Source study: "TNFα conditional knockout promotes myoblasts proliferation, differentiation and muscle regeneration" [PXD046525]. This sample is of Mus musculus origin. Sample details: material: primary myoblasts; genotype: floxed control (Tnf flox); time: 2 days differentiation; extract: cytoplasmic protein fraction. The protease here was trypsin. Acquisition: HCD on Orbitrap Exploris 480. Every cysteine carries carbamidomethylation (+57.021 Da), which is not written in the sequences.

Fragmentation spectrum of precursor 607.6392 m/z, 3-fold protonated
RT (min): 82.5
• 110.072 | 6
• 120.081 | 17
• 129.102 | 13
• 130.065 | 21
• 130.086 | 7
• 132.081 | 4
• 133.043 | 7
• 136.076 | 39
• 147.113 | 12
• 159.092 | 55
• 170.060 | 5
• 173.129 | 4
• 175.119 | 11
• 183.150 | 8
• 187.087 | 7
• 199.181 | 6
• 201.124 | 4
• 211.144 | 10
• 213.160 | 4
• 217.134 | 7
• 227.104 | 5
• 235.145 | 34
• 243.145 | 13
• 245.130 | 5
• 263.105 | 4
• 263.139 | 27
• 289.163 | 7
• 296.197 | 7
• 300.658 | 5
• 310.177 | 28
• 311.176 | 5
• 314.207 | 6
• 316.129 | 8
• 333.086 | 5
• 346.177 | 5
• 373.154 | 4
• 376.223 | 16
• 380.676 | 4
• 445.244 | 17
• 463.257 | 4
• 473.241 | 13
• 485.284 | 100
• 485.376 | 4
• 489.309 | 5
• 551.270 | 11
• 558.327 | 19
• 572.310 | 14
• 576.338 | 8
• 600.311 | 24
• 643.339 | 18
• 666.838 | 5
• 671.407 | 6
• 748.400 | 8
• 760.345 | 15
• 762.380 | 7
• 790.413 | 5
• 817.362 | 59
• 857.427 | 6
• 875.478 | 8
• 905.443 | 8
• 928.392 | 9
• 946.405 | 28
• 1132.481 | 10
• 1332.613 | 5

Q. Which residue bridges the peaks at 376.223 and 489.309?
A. Observed difference: 113.086. Matching residue: leucine or isoleucine (L/I). Residue mass: 113.084.

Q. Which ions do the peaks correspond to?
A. 133.043: immonium C(cam), 136.076: immonium Y, 159.092: immonium W, 173.129: internal-LS-CO, 175.119: y1, 201.124: internal-LS, 213.160: internal-VL, 235.145: a2, 243.145: y4²⁺, 245.130: b2-H2O, 263.139: b2, 289.163: y2, 296.197: internal-LLS-H2O, 300.658: y5²⁺, 314.207: internal-LLS, 316.129: internal-WE, 333.086: internal-GCD, 373.154: internal-WEG, 376.223: b3, 380.676: y6²⁺, 485.284: y4, 489.309: b4, 558.327: b5-H2O, 576.338: b5, 600.311: y5, 671.407: b6-H2O, 760.345: y6, 817.362: y7, 928.392: y8-H2O, 946.405: y8, 1132.481: y9, 1332.613: y11

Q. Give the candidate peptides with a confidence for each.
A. YVLLSIWEGCDPVNR (0.99)

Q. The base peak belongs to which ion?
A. Assignment for m/z 485.284: y4, i.e. the last 4 residues (PVNR), charge 1+.

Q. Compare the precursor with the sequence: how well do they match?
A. By calculation the m/z is 607.6382, which means an error of +1.7 ppm.

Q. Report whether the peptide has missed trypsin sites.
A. Count: 0.